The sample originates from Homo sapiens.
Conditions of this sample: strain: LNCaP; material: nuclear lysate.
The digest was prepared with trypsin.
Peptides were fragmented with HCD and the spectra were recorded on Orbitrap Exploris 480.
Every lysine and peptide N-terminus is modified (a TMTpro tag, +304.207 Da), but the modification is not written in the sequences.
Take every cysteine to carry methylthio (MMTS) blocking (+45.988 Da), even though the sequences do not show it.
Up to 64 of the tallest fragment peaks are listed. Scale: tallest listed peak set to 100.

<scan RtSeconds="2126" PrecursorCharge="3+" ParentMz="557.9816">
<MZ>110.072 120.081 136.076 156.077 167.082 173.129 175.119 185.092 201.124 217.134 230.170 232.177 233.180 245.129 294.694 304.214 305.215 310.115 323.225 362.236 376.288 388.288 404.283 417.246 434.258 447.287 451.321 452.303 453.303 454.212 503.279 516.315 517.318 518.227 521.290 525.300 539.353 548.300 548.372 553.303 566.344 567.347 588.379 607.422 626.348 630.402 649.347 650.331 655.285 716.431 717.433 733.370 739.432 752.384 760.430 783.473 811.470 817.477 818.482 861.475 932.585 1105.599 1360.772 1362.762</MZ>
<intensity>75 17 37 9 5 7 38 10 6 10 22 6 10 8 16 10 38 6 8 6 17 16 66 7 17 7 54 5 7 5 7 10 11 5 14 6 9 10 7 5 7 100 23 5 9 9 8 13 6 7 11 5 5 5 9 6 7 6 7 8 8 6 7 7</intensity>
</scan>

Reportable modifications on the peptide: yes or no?
Negative.

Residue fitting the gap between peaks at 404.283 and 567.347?
The distance between the peaks is 163.064, which fits the residue mass of tyrosine (Y), 163.063.

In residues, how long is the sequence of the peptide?
9 residues.

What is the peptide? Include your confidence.
VYPFTGDHK
Est. probability: 99%
Runners-up: nothing close

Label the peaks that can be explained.
110.072 -> H immonium, 120.081 -> F immonium, 136.076 -> Y immonium, 217.134 -> int. PF-CO, 245.129 -> int. PF, 294.694 -> y2++, 305.215 -> tag ion, 310.115 -> int. GDH, 376.288 -> a1, 404.283 -> b1, 451.321 -> y1, 518.227 -> int. PFTGD, 539.353 -> a2, 553.303 -> y7++, 567.347 -> b2, 588.379 -> y2, 655.285 -> int. PFTGDH, 760.430 -> y4, 783.473 -> a4, 811.470 -> b4, 861.475 -> y5, 1105.599 -> y7